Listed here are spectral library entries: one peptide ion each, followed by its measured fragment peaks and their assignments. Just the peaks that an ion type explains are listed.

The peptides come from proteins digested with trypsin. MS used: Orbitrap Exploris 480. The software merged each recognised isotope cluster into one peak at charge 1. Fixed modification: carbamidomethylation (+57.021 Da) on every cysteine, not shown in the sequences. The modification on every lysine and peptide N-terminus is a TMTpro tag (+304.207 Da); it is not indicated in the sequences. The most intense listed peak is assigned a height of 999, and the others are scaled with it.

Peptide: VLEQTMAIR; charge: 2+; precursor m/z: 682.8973
(1364.7821,999) p
(175.1185,387) y1
(404.2817,208) b1
(961.5127,155) y8
(719.3857,144) y6
(517.3657,125) b2
(376.2870,117) a1
(305.2132,99) intact tag
(875.5123,90) b5
(646.4056,72) b3
(848.4229,62) y7
(158.0921,61) y1-NH3
(271.1755,57) y2-NH3
(1077.5896,46) b7
(591.3268,46) y5
(1006.5565,41) b6
(774.4675,30) b4
Estimated confidence: confident, 99%

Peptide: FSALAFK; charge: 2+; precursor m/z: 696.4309
(723.4339,999) b4
(794.4705,969) b5
(669.4227,878) y3
(451.3193,729) y1
(452.2812,698) b1
(598.3865,677) y2
(610.3507,672) b3
(305.2136,462) intact tag
(941.5386,407) b6
(782.5073,355) y4
(539.3131,348) b2
(853.5439,264) y5
(424.2866,196) a1
(582.3554,176) a3
Estimated confidence: probable, 95%

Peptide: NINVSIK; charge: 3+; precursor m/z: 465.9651
(451.3191,999) y1
(419.2566,981) b1
(646.3829,854) b3
(532.3401,529) b2
(651.4346,417) y3
(564.4027,333) y2
(173.1281,180) int(SI-CO)
(814.4677,142) b5-H2O
(305.2137,129) intact tag
(504.3454,120) a2
(618.3871,78) a3
(815.4558,56) b5-NH3
(745.4521,56) b4
(750.5031,53) y4
(228.1338,40) int(IN)
(717.4557,38) a4
(391.2620,28) a1
(832.4845,22) b5
(629.3563,22) b3-NH3
(201.1227,17) int(SI)
(183.1125,15) int(SI-H2O)
(633.4221,13) y3-H2O
Estimated confidence: confident, 99%

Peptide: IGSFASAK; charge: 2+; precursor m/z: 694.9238
(971.5448,999) y7
(418.2974,783) b1
(305.2139,656) intact tag
(390.3022,584) a1
(609.3873,532) y3
(867.4869,485) b6
(451.3180,433) y1
(780.4548,363) b5
(938.5237,336) b7
(680.4254,332) y4
(827.4951,308) y5
(522.3566,254) y2
(709.4190,241) b4
(562.3506,239) b3
(914.5235,207) y6
(920.5130,202) b7-H2O
(475.3163,168) b2
(120.0803,119) imm. F
Estimated confidence: confident, 99%

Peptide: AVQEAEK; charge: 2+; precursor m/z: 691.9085
(1382.8094,999) p
(376.2505,417) b1
(475.3186,261) b2
(732.4193,232) b4
(651.3980,211) y3
(451.3188,211) y1
(932.4980,173) b6
(603.3771,167) b3
(803.4558,162) b5
(908.4981,141) y5
(1007.5670,141) y6
(305.2136,140) intact tag
(780.4403,134) y4
(580.3594,128) y2
(348.2557,99) a1
(891.4739,61) y5-NH3
(447.3238,52) a2
(704.4236,46) a4
(904.5034,29) a6
(762.4298,25) y4-H2O
(575.3824,22) a3
(682.9041,22) p-H2O++
(775.4602,19) a5
(890.4888,16) y5-H2O
(562.3506,16) y2-H2O
Estimated confidence: confident, 99%